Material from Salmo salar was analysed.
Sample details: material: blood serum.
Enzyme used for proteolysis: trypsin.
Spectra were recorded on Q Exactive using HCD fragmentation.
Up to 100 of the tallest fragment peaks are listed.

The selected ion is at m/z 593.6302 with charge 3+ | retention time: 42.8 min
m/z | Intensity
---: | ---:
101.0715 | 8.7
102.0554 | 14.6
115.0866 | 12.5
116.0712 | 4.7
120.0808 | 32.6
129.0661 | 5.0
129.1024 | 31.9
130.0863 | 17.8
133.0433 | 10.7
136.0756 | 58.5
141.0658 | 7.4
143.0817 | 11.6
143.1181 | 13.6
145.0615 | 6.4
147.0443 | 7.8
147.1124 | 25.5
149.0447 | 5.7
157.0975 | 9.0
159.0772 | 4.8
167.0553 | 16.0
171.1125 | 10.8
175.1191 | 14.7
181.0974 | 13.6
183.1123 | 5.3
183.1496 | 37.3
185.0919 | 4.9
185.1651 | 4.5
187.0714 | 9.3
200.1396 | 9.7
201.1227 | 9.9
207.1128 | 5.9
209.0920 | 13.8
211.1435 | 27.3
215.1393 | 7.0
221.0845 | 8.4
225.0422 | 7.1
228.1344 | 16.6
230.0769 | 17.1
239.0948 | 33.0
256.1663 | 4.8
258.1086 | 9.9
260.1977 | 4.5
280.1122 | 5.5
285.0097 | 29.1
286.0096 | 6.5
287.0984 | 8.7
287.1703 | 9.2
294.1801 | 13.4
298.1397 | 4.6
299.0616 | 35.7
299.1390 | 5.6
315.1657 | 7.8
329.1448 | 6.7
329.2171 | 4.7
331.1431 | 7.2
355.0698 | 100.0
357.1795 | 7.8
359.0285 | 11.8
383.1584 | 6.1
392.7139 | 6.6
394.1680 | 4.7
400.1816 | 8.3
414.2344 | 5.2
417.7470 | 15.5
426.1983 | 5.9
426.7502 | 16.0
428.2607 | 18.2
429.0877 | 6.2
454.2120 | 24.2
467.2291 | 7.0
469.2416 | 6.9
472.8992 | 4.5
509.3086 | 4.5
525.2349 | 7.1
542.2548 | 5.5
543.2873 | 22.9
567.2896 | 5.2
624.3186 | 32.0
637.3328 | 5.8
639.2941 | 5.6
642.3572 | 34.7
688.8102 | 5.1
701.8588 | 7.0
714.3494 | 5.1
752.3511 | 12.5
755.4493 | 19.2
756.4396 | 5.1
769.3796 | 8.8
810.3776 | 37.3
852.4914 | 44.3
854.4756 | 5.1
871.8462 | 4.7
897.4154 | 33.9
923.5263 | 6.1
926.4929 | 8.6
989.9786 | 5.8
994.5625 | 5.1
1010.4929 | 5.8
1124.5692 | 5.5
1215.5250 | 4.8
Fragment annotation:
ion	m/z
y1	147.1124
y2	294.1801
y3	454.2120
y4	567.2896
y5	624.3186
y7	810.3776
y8	897.4154
y9	1010.4929
b2	143.0817
b3	256.1663
b6	542.2548
b8	769.3796
y1-H2O	129.1024
y1-NH3	130.0863
b5-H2O	467.2291
b6-NH3	525.2349
b7-H2O	637.3328
b8-NH3	752.3511
a2	115.0866
internal NDG	287.0984
internal NLS	315.1657
internal GLC(cam)	331.1431
internal INDG	400.1816
immonium E	102.0554
immonium F	120.0808
immonium C(cam)	133.0433
Proposed sequence: AAINDGINLSGEGLC(cam)FK, confident
PTMs: carbamidomethylation on C15
Chemical formula: C76H123N21O26S
Theoretical neutral mass: 1777.8669 Da
Mass error: +1.1 ppm
Matched intensity: 29%
Backbone bonds with an ion: 11 of 16
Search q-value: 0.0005
Residues the ladder does not order: N4-G6, I7-N8, G11-E12